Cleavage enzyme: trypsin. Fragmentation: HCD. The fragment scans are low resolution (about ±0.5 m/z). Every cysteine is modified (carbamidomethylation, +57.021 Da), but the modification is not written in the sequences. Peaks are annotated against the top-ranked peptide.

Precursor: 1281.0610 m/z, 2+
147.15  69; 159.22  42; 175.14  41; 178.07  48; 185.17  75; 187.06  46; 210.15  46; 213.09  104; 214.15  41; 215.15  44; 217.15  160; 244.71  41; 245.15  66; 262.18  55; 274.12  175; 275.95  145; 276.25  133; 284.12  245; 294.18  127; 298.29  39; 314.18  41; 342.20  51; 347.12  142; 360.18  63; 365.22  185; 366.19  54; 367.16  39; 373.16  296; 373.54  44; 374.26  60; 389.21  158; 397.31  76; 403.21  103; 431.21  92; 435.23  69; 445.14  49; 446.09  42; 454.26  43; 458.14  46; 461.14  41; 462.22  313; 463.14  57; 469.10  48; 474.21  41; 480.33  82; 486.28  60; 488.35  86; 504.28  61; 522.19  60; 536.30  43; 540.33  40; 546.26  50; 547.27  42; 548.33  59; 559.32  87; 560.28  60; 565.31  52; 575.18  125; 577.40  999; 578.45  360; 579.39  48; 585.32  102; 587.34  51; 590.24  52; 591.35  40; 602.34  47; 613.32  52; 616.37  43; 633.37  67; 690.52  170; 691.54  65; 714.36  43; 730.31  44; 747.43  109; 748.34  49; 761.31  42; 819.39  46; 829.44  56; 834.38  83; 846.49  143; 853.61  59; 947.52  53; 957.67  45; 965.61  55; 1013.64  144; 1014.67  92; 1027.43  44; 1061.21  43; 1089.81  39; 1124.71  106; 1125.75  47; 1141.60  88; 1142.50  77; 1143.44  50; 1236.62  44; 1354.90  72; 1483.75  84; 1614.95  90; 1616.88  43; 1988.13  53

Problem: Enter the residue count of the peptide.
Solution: Residues: 21.

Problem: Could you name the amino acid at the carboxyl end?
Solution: Lysine (K).

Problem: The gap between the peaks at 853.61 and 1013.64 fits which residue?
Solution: The gap comes to 160.03. The residue that fits is cysteine (C) with carbamidomethylation, residue mass 160.03.

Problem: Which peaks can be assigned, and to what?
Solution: 147.15 y1 +K; 294.18 y2 +F; 365.22 y3 +A; 480.33 y4 +D; 577.40 y5 +P; 690.52 y6 +L; 853.61 y7 +Y; 1013.64 y8 +C; 1141.60 y9 +Q; 1354.90 y11 +NV; 1483.75 y12 +E; 1614.95 y13 +M; 274.12 b2 +IC; 389.21 b3 +D; 575.18 b5 +AD; 819.39 b7 +PF; 947.52 b8 +Q; 276.25 y2-H2O; 347.12 y3-H2O; 462.22 y4-H2O; 559.32 y5-H2O; 1124.71 y9-NH3; 366.19 y3 M+1; 463.14 y4-H2O M+1; 578.45 y5 M+1; 691.54 y6 M+1; 1014.67 y8 M+1; 1125.75 y9-NH3 M+1; 1142.50 y9 M+1

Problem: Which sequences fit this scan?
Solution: ICDADPFQMENVQCYLPDAFK (confidence 99%)

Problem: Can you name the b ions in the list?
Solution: b2, b3, b5, b7 and b8.